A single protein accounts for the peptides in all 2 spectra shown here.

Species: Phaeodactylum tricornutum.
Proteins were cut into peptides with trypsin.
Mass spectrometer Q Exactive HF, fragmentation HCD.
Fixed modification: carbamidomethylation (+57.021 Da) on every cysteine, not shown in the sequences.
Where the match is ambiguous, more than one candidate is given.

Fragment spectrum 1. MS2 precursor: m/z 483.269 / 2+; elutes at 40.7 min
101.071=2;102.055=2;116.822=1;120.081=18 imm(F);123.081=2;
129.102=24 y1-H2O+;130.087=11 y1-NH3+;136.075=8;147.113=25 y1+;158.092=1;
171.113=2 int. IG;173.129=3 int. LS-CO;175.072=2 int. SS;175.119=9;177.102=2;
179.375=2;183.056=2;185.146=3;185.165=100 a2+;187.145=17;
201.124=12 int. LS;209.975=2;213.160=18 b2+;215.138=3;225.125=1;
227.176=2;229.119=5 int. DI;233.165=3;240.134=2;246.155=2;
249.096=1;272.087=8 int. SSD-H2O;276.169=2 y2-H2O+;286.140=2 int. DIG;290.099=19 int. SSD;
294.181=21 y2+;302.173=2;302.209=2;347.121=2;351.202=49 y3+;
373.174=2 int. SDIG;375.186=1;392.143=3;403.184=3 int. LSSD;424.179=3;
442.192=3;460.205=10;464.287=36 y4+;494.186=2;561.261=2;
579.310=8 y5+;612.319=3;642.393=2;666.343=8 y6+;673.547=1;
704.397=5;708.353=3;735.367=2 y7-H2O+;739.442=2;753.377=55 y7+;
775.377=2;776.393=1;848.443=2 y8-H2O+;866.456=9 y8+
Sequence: VLSSDIGFK
Posterior probability: 99%

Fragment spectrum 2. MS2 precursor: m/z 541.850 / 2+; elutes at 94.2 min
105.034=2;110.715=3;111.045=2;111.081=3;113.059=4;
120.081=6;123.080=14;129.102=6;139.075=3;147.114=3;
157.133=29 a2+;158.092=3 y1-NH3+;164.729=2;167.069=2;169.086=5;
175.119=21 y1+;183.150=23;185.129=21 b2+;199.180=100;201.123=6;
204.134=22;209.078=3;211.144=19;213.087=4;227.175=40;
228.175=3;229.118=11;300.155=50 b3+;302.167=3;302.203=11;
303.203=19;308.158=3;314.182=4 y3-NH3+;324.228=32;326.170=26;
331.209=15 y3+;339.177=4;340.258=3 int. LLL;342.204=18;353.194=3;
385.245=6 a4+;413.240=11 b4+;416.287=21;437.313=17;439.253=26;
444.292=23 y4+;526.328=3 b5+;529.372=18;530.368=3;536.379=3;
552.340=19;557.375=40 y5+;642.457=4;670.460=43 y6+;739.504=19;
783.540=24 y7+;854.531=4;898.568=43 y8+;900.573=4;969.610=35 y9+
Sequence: IADLLLLGVR
Posterior probability: 99%
Probable co-eluting peptide: LLDPILLVGK, charge 2, m/z 540.85; its peaks: y1+ (147.114); y2+ (204.134); b2+ (227.175); y3+ (303.203); b3+ (342.204); y4+ (416.287); b4+ (439.253); y5+ (529.372); b5+ (552.340); y6+ (642.457); y7+ (739.504); y8+ (854.531)

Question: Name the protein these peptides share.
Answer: AAA+ ATPase domain-containing protein (PTTT1_LOCUS62, A0A8J9X0E9).

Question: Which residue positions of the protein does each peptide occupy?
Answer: VLSSDIGFK (236-244), IADLLLLGVR (305-314).

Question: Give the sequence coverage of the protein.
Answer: 19 out of 368 residues (5%).